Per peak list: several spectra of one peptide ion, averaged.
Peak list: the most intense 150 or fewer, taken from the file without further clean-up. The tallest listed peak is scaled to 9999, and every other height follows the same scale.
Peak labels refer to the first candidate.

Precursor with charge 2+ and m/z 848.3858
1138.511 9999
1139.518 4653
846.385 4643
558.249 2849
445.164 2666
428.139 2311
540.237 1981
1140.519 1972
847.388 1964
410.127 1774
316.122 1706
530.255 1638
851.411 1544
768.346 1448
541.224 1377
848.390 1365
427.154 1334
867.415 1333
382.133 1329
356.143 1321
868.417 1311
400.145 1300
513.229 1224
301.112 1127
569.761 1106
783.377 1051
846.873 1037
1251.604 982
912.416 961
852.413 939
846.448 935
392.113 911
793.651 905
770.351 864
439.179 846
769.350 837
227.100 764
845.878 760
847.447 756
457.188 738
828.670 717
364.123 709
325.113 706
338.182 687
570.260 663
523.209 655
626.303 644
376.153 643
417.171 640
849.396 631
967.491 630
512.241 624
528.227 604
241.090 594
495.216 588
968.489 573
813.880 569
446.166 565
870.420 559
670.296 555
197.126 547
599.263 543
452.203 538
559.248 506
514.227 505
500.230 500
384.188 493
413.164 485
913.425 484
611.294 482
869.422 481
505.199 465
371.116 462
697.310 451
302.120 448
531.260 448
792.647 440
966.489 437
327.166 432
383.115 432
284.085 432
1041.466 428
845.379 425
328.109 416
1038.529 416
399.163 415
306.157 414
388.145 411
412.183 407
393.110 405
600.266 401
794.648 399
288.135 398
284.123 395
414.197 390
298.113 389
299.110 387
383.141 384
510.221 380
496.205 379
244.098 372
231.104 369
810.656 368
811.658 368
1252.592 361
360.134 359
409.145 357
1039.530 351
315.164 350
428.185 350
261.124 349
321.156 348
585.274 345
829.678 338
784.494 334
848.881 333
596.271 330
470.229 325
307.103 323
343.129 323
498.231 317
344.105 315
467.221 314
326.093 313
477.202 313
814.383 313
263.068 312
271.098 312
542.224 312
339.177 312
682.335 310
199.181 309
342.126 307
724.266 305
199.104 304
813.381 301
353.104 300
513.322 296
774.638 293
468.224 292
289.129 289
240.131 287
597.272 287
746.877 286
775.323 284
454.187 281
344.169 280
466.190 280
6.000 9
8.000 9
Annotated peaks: 306.157 = y2 +MR | 611.294 = y5 +AAY | 682.335 = y6 +A | 783.377 = y7 +T | 912.416 = y8 +E | 1041.466 = y9 +E | 1138.511 = y10 +P | 569.761 = y10(2+) | 1251.604 = y11 +I | 626.303 = y11(2+) | 316.122 = b4 | 445.164 = b5 +E | 558.249 = b6 +I | 289.129 = y2-17 | 241.090 = b3-18 | 298.113 = b4-18 | 427.154 = b5-18 | 428.139 = b5-17 | 540.237 = b6-18 | 541.224 = b6-17 | 231.104 = a3 | 417.171 = a5 | 530.255 = a6 | 848.390 = parent(2+) | 301.112 = int NGE | 315.164 = int TAAA | 342.126 = int EET-18 | 356.143 = int PEE | 360.134 = int EET | 388.145 = int SNGE | 414.197 = int NGEI | 457.188 = int PEET | 528.227 = int PEETA | 599.263 = int PEETAA | 302.120 = int NGE 13C | 446.166 = b5 13C | 531.260 = a6 13C | 542.224 = b6-17 13C | 559.248 = b6 13C | 570.260 = y10(2+) 13C | 600.266 = int PEETAA 13C | 848.881 = parent(2+) 13C | 849.396 = parent(2+) 13C2 | 913.425 = y8 13C | 1139.518 = y10 13C | 1140.519 = y10 13C2 | 1252.592 = y11 13C
Possible peptides:
- GSNGEIPEETAAAYMR, 99%
Monoisotopic mass: 1694.7570 Da
Intensity explained: 47%
Residues whose order the peaks leave open: G1-G4, A12-Y14, M15-R16

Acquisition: The sample derives from Zea mays. MS/MS fragmentation: CID.